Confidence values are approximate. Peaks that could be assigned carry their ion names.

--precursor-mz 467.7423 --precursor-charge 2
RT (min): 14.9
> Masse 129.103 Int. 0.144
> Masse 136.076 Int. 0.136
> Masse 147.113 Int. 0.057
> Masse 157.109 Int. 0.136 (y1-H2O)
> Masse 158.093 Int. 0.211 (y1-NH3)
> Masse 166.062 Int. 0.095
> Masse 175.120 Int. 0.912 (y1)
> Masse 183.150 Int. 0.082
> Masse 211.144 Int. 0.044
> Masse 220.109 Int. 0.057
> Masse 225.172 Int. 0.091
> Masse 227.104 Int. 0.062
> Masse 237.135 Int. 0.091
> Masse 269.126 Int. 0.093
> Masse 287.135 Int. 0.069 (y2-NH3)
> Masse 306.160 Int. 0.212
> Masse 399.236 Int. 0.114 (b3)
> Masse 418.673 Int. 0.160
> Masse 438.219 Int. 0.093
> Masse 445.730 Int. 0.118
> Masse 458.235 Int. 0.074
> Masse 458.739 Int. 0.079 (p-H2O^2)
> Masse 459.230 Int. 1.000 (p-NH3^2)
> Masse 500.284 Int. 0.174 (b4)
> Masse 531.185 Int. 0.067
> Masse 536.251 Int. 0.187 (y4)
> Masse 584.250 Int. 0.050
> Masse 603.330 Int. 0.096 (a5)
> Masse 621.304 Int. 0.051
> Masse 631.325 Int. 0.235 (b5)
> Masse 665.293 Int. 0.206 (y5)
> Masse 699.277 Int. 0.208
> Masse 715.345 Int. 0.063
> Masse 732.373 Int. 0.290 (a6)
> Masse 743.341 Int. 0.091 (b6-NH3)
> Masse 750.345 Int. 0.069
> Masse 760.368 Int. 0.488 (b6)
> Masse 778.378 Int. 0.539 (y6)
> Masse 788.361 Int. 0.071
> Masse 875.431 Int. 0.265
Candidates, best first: {"RLETMER": "almost certain"}
Formula: C37H67N13O13S | Calculated monoisotopic mass: 933.4702 Da | Error: -0.2 ppm | Bonds covered: 6 of 6 | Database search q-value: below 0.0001 | Protein match: Isoform 4 of Citron Rho-interacting kinase (CIT, O14578-4) | Position in protein: 706-712 | Residues the ladder does not order: none

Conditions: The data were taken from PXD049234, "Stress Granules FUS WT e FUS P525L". The sample originates from Homo sapiens. Experimental condition: material: stress granule immunoprecipitate; genotype: FUS wild type; treatment: anti-GFP pull-down (GFP-G3BP1); stress: sodium arsenite 0.5 mM. Digestion enzyme: trypsin. Peptides were fragmented with HCD and the spectra were recorded on Orbitrap Exploris 480.